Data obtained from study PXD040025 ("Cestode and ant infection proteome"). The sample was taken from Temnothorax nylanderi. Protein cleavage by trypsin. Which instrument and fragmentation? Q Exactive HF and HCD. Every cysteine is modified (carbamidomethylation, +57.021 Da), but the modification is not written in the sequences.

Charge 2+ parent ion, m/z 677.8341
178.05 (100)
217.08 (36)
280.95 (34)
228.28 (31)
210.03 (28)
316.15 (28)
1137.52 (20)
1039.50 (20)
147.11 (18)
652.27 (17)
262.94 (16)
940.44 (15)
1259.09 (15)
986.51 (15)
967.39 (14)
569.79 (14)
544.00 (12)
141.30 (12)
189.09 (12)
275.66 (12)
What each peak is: 147.11: y1 +K, 940.44: y9, 1039.50: y10 +V, 217.08: b2 +SE, 316.15: b3 +V, 1137.52: b11, 189.09: a2
Possible identities: {"SEVVAHDNDVAAK": "90%"}
PTMs: none
Chemical formula: C56H91N17O22
Precursor error: +0.9 ppm
Bond coverage: 5 of 12
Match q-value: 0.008
Residues the ladder does not order: S1-E2, A5-A11